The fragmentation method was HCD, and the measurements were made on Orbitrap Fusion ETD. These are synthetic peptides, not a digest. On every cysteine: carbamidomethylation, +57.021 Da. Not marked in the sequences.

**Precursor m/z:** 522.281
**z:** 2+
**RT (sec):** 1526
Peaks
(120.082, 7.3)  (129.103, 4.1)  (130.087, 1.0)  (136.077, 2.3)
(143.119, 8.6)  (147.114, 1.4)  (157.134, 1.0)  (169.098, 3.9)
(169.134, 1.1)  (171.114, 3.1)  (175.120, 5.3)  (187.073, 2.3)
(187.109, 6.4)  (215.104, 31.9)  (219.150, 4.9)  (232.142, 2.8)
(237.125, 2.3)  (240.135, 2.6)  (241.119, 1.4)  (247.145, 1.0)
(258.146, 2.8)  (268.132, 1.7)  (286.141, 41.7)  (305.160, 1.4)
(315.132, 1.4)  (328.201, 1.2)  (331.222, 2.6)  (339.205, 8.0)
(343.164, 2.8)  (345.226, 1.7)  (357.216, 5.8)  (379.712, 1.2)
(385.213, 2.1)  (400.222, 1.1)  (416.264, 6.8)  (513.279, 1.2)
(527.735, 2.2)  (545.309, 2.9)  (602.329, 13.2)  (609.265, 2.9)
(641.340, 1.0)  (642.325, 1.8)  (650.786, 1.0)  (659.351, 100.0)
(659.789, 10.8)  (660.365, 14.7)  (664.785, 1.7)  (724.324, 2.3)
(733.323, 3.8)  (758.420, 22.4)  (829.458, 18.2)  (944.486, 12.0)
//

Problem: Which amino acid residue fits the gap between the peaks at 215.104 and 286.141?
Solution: The gap equals 71.037 and corresponds to alanine (A), which has a residue mass of 71.037.

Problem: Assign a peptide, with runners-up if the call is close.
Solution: VDAVGGEALGR (prob. 0.99)

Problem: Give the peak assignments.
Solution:
* 659.351 = y7+
* 286.141 = b3+
* 215.104 = b2+
* 758.420 = y8+
* 829.458 = y9+
* 660.365 = y7+ isotope
* 602.329 = y6+
* 944.486 = y10+
* 143.119 = internal AV-CO
* 416.264 = y4+
* 187.109 = a2+
* 357.216 = a4+
* 175.120 = y1+
* 171.114 = internal AV
* 545.309 = y5+
* 258.146 = a3+
* 232.142 = y2+
* 343.164 = internal DAVG
* 187.073 = internal DA
* 385.213 = b4+
* 642.325 = y7-NH3+
* 268.132 = b3-H2O+
* 345.226 = y3+
* 315.132 = internal GGEA
* 379.712 = y8++
* 328.201 = y3-NH3+
* 513.279 = precursor-H2O++
* 641.340 = y7-H2O+